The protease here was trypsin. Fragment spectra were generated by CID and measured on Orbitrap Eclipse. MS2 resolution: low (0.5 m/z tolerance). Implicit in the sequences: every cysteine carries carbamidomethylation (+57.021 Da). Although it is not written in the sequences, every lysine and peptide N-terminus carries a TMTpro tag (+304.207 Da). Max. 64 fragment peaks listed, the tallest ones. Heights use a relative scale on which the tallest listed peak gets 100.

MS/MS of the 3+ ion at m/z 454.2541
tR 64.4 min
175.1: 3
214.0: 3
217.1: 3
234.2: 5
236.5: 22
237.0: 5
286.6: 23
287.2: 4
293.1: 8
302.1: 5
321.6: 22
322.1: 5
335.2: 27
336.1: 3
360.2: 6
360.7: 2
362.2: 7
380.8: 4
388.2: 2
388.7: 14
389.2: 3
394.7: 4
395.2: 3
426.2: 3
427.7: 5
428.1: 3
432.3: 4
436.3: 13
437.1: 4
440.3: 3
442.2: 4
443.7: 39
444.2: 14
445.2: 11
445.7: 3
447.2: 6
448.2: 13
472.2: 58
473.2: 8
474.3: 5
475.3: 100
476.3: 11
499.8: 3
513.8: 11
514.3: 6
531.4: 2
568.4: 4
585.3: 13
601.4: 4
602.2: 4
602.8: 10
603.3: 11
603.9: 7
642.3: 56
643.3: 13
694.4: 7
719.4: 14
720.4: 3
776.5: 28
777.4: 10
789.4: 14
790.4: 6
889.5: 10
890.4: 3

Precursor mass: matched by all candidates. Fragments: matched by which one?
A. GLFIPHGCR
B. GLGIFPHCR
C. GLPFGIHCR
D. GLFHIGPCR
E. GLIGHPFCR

GLPFGIHCR, candidate C. How many b and y ions match? 7 for A, 10 for B, 18 for C, 11 for D and 8 for E.

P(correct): 99%
Labelled peaks:
  475.3 b(2)
  472.2 y(3)
  642.3 y(5)
  443.7 y(7)^2
  776.5 b(5)
  335.2 y(2)
  286.6 b(3)^2
  236.5 y(3)^2
  321.6 y(5)^2
  388.7 b(5)^2
  719.4 b(4)
  789.4 y(6)
  436.3 b(6)-H2O^2
  585.3 y(4)
  643.3 y(5) M+1
  513.8 b(7)^2
  476.3 b(2) M+1
  889.5 b(6)
  777.4 b(5) M+1
  473.2 y(3) M+1
  293.1 y(4)^2
  362.2 b(1)
  360.2 b(4)^2
  790.4 y(6) M+1
  447.2 a(2)
  890.4 b(6) M+1
  395.2 y(6)^2
  720.4 b(4) M+1
  175.1 y(1)